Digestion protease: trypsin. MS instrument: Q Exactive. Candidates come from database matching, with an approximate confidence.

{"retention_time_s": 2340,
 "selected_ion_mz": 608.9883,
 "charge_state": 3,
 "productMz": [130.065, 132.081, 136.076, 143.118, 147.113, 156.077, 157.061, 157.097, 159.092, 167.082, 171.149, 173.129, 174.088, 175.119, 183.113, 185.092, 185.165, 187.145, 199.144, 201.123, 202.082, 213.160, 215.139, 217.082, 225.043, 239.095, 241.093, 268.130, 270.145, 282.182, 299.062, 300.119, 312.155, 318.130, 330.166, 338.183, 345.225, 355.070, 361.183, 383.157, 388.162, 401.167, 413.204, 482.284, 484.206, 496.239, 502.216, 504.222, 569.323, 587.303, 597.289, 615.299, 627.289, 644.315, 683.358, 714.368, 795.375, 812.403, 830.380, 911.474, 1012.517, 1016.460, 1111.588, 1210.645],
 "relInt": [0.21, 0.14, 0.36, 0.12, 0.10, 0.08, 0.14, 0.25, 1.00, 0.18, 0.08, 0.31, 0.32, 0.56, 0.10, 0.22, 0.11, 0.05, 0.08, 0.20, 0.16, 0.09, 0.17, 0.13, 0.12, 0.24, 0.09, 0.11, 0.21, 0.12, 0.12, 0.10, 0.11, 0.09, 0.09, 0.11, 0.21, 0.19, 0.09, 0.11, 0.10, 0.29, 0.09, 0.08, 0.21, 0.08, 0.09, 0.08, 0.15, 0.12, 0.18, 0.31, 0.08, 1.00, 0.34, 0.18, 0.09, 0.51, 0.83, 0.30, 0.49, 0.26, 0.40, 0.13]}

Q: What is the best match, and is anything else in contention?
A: PSTDTLVVTVENSHGLR (confidence 99%)

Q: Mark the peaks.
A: 175.119 = y1, 812.403 = y7, 1012.517 = y9, 1111.588 = y10, 683.358 = y6, 615.299 = b6, 911.474 = y8, 401.167 = b4, 157.097 = a2, 185.092 = b2, 484.206 = b5-H2O, 345.225 = y3, 167.082 = b2-H2O, 597.289 = b6-H2O, 714.368 = b7, 1210.645 = y11, 587.303 = a6, 312.155 = internal-DTL-H2O, 268.130 = b3-H2O, 383.157 = b4-H2O, 300.119 = internal-TDT-H2O, 502.216 = b5, 330.166 = internal-DTL, 318.130 = internal-TDT, 795.375 = y7-NH3, 482.284 = y4

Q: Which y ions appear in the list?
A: y1, y3, y4, y6, y7, y8, y9, y10 and y11.

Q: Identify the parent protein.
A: C4a anaphylatoxin (LOC100059239, A0A9L0R7H5), residues 169 to 185.

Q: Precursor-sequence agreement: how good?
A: Using the theoretical m/z of 608.9865, one obtains an error of +2.9 ppm.

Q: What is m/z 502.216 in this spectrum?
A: The ion b5 accounts for m/z 502.216: the first 5 residues (PSTDT), charge 1+.